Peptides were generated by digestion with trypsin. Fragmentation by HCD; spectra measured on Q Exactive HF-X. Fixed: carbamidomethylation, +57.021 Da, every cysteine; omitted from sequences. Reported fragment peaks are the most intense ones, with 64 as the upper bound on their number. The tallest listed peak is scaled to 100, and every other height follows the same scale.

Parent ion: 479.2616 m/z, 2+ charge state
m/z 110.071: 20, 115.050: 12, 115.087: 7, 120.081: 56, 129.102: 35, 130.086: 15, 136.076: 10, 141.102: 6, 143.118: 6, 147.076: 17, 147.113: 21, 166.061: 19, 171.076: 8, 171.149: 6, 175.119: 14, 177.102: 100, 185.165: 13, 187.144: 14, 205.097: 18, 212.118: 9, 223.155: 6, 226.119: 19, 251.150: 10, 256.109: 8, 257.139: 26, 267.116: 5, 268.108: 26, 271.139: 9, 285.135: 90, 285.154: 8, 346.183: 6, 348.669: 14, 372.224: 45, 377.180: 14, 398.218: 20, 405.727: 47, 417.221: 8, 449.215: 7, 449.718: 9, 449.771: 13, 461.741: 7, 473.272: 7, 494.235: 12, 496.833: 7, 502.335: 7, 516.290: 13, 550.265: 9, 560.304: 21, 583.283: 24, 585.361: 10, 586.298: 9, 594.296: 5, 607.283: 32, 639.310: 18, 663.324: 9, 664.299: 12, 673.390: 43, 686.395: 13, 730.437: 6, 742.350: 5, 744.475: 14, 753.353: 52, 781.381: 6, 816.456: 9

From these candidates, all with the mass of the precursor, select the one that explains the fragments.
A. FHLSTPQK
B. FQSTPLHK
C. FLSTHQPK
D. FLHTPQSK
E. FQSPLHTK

A, i.e. FHLSTPQK. A count of matched b and y ions gives 9 for A, 2 for B, 4 for C, 4 for D and 2 for E.

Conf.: 99%
Fragment annotation:
m/z 110.07: Imm-H
m/z 120.08: Imm-F
m/z 129.10: y1-H2O
m/z 130.09: y1-NH3
m/z 147.11: y1
m/z 257.14: a2
m/z 285.14: b2
m/z 372.22: y3
m/z 398.22: b3
m/z 405.73: y7^2+
m/z 473.27: y4
m/z 560.30: y5
m/z 586.30: b5
m/z 673.39: y6
Likely also present: ATVGIVAGGGR, 2+, precursor 479.28. Ions: y1 175.12, y4 346.18, y5 417.22, y6 516.29, y8 686.40